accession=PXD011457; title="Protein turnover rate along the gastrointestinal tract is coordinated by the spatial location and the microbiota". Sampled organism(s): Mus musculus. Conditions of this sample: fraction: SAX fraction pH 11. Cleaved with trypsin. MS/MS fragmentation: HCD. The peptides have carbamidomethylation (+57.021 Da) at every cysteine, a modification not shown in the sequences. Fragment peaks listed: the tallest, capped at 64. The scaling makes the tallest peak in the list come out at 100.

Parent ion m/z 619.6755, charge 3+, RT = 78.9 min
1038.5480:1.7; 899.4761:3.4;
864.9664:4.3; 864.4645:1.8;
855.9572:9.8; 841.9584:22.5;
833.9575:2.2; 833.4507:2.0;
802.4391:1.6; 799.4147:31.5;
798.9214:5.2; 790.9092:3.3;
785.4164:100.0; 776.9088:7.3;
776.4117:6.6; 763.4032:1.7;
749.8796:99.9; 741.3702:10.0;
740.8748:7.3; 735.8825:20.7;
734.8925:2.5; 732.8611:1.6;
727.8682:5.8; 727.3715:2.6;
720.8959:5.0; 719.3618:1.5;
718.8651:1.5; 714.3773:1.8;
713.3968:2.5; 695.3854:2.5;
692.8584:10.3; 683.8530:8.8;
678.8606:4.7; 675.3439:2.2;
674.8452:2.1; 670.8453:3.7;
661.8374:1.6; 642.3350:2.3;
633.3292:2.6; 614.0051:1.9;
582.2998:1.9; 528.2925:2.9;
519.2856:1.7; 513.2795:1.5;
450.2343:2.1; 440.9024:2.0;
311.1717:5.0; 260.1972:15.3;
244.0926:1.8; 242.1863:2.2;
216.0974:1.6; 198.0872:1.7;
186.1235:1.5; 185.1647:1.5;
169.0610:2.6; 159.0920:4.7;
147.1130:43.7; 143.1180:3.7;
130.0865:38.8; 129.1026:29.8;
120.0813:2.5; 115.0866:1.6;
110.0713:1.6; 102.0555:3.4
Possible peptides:
* EGGIRSLWRGNGTNVIK: high, 99%
Mods: none
Formula: C80H133N27O24
Precursor mass error: +1.6 ppm
Matched intensity: 77%
Backbone bonds with an ion: 10 of 16
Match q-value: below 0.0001
Protein: Mitochondrial adenyl nucleotide antiporter SLC25A24 (Slc25a24, Q8BMD8)
Protein positions: 242-258
Species: Mus musculus
Peak identities: y1 = 147.1130; y2 = 260.1972; y8 = 802.4391; b3 = 244.0926; b5 = 513.2795; b7 = 713.3968; b8 = 899.4761; b9 2+ = 528.2925; b12 2+ = 642.3350; b13 2+ = 692.8584; b14 2+ = 749.8796; b15 2+ = 799.4147; b16 2+ = 855.9572; y1-H2O = 129.1026; y1-NH3 = 130.0865; y2-H2O = 242.1863; y8-NH3 = 785.4164; b2-H2O = 169.0610; b6-H2O = 582.2998; b7-H2O = 695.3854; b9-NH3 = 1038.5480; b9-H2O 2+ = 519.2856; b12-H2O 2+ = 633.3292; b13-H2O 2+ = 683.8530; b14-H2O 2+ = 740.8748; b14-NH3 2+ = 741.3702; a1 = 102.0555; a3 = 216.0974; parent-NH3 3+ = 614.0051; imm(W) = 159.0920